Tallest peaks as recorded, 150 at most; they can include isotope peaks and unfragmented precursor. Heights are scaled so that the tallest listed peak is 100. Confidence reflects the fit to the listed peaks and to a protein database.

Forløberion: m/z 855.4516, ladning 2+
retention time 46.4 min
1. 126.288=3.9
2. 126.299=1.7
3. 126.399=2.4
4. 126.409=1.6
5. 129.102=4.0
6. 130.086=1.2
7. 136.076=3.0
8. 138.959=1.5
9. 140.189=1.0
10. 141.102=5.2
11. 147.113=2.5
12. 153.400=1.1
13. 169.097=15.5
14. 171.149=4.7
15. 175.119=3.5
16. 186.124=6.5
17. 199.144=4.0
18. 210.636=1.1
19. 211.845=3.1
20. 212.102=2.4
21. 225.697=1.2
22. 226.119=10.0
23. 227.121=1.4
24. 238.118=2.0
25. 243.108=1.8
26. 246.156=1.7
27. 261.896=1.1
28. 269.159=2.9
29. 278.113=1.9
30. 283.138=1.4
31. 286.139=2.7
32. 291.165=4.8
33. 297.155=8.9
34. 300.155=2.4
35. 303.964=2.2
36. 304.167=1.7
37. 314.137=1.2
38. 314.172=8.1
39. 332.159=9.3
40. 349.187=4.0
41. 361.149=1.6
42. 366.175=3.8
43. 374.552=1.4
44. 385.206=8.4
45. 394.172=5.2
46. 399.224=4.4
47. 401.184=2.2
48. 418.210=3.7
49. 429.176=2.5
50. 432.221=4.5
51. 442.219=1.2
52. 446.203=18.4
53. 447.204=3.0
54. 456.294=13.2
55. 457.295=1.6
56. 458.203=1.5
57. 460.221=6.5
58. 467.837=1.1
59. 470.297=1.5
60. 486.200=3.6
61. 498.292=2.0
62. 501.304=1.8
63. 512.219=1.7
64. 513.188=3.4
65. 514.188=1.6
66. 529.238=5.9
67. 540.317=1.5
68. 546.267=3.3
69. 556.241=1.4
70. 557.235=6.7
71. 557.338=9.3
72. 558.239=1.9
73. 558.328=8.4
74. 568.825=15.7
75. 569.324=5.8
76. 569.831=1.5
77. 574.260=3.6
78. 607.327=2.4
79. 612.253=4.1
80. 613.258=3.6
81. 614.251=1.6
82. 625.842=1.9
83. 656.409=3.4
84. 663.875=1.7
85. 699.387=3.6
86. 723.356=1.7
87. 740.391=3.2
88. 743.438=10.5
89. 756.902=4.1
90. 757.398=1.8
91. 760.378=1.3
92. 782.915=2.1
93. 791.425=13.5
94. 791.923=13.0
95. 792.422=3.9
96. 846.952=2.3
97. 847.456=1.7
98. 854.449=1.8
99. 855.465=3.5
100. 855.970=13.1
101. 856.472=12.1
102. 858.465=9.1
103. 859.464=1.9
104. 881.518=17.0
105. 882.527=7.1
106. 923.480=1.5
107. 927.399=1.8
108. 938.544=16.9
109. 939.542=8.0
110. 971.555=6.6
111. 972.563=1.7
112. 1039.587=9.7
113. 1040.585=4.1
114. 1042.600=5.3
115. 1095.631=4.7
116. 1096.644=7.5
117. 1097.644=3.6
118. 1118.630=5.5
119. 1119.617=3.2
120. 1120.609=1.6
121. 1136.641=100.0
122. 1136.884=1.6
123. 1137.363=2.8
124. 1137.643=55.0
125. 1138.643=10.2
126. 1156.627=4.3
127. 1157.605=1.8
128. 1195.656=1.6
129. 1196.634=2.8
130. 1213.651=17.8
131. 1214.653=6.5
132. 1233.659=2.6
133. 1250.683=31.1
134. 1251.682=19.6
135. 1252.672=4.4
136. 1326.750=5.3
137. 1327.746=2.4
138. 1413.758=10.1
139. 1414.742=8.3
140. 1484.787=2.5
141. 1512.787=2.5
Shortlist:
  GAPAYNPTGPQVTPLAR: 99%
Modified residues: none; Mass error: -0.6 ppm; Matched intensity: 61%; Order taken from the database: G1-A2, P10-Q11, P14-L15
Labelled peaks:
136.076: immonium Y
141.102: internal AP-CO
169.097: internal AP
175.119: y1+
212.102: internal NP
226.119: b3+
227.121: b3+ isotope
246.156: y2+
269.159: a4+
278.113: internal YN
283.138: internal GPQ
297.155: b4+
332.159: internal PAY
432.221: a5+
446.203: internal PAYN
447.204: internal PAYN isotope
456.294: y4+
457.295: y4+ isotope
460.221: b5+
540.317: y5-NH3+
546.267: a6+
557.235: b6-NH3+
557.338: y5+
558.239: b6-NH3+ isotope
568.825: y11++
569.324: y11++ isotope
569.831: y11++ 2nd isotope
574.260: b6+
625.842: y12++
656.409: y6+
782.915: y15-NH3++
791.425: y15++
791.923: y15++ isotope
792.422: y15++ 2nd isotope
881.518: y8+
882.527: y8+ isotope
938.544: y9+
939.542: y9+ isotope
1039.587: y10+
1040.585: y10+ isotope
1118.630: y11-H2O+
1119.617: y11-NH3+
1136.641: y11+
1137.643: y11+ isotope
1138.643: y11+ 2nd isotope
1233.659: y12-NH3+
1250.683: y12+
1251.682: y12+ isotope
1413.758: y13+
1484.787: y14+

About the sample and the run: Sample from Mus musculus. The peptides result from digestion with trypsin. The mass spectrometer used was Q Exactive HF, with HCD as the fragmentation method.